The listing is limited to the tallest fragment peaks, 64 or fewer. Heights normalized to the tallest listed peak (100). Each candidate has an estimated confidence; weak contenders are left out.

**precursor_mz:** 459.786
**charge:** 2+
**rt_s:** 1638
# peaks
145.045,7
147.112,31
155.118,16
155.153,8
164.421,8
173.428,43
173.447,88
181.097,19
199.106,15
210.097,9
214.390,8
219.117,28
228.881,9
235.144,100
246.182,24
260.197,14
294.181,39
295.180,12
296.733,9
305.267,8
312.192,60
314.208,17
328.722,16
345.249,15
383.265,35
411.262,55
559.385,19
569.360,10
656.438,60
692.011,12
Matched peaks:
y1: 147.112
a2: 235.144
y2: 246.182
internal PTL-H2O: 294.181
internal PTL: 312.192
internal TLV: 314.208
y6^2: 328.722
y3: 345.249
internal PTLV: 411.262
y5: 559.385
y6: 656.438
Possible sequences:
#1 VYPTLVVK [near certain, 99%]
PTMs: none | Molecular formula: C45H75N9O11 | Theoretical neutral mass: 917.5586 Da | Backbone bonds with an ion: 5 of 7 | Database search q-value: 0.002 | Species: Clostridioides difficile | Observed mass: 917.557 Da | Residues the ladder does not order: V1-Y2, T4-L5

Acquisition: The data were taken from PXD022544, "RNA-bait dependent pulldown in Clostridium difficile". Sample species: Clostridioides difficile 630. The sample: strain: 630; material: cell lysate; extract: RNA-bait pull-down eluate (streptavidin beads). The digest was prepared with trypsin. Fragment spectra were generated by HCD and measured on Orbitrap Fusion.